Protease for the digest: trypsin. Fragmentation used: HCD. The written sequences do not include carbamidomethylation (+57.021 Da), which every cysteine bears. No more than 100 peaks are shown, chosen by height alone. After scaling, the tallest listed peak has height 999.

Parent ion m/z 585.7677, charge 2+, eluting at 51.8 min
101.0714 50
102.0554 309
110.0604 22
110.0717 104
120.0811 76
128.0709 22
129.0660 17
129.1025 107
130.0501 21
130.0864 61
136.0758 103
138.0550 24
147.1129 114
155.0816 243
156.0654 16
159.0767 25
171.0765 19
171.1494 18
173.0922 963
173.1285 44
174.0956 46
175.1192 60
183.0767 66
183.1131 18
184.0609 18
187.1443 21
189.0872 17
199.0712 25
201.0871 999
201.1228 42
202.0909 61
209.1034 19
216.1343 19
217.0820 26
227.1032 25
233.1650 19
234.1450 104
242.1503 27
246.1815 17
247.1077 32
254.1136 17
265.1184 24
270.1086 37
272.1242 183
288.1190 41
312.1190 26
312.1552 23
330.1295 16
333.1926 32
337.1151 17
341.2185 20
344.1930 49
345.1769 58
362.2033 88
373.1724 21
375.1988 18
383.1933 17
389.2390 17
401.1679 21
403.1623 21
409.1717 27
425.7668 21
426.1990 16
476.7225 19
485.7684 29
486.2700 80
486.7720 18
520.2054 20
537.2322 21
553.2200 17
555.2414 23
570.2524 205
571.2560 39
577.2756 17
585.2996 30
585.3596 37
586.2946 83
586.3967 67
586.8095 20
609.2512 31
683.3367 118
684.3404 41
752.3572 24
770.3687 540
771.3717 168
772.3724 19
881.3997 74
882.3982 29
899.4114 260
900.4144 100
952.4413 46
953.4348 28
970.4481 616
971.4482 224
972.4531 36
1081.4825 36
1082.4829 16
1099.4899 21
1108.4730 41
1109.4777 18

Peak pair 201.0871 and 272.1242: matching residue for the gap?
gap=71.0371; residue=alanine (A); residue mass=71.0371

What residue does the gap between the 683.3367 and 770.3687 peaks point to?
The gap equals 87.0320 and corresponds to serine (S), which has a residue mass of 87.0320.

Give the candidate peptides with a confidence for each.
AEAESMYQ(deam)IK, probability 90%

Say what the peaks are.
201.0871: b2
173.0922: a2
970.4481: y8
770.3687: y6
102.0554: immonium E
899.4114: y7
971.4482: y8 iso1
272.1242: b3
771.3717: y6 iso1
683.3367: y5
147.1129: y1
129.1025: y1-H2O
136.0758: immonium Y
900.4144: y7 iso1
881.3997: y7-H2O
183.0767: b2-H2O
202.0909: b2 iso1
130.0864: y1-NH3
174.0956: a2 iso1
952.4413: y8-H2O
684.3404: y5 iso1
288.1190: int AES
270.1086: int AES-H2O
1081.4825: y9-H2O
972.4531: y8 iso2
882.3982: y7-H2O iso1
312.1190: int EAE-H2O
217.0820: int ES
199.0712: int ES-H2O
752.3572: y6-H2O
1099.4899: y9
373.1724: a4
401.1679: b4
476.7225: y8-H2O++
772.3724: y6 iso2
254.1136: b3-H2O
189.0872: int ES-CO
389.2390: y3
1082.4829: y9-H2O iso1
330.1295: int EAE

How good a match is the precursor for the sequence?
Since the calculated m/z is 585.7710, the error works out to -5.6 ppm.

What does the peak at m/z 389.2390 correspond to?
m/z 389.2390 corresponds to y3, i.e. the last 3 residues (QIK), charge 1+.